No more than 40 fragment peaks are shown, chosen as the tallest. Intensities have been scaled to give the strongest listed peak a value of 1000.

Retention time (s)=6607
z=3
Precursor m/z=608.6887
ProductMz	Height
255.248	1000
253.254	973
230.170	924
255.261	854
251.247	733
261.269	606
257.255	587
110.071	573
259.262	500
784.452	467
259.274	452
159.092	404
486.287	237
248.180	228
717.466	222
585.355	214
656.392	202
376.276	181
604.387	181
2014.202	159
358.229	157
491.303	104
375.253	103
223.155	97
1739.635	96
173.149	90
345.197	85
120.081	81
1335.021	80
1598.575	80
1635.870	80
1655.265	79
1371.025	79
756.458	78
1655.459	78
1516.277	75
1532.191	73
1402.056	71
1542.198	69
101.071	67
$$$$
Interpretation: [TMT6plex]-QQVAQWHLLK[TMT6plex]D
Probability: 99%
Not ruled out: n/a
Modified residues: a TMT 6/10/11-plex tag on the N-terminus and a TMT 6/10/11-plex tag on K10; Calculated mass: 1823.0459 Da; Bond coverage: 8 of 10; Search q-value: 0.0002; Source protein: Synaptotagmin-7 (MGAL_10B035806, A0A8B6CDM3); Position in protein: 400-410; Taxon: Mytilus galloprovincialis; Residues whose order the peaks leave open: W6-H7, K10-D11
Fragment assignments:
mz,ion
101.071,Imm-Q
110.071,Imm-H
159.092,Imm-W
230.170,tag ion
358.229,b1
486.287,b2
491.303,y2
585.355,b3
604.387,y3
656.392,b4
717.466,y4
756.458,a5
784.452,b5

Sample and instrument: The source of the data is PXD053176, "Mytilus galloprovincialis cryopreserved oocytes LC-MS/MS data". Species of origin: Mytilus galloprovincialis. Sample conditions: material: oocytes; multiplexed conditions: seawater control, DMSO 1.5 M, ethylene glycol 1.5 M, each cryoprotectant with flash freezing or monitored slow freezing; fraction: 6. The proteins had been digested by trypsin. Recorded on LTQ Orbitrap Elite.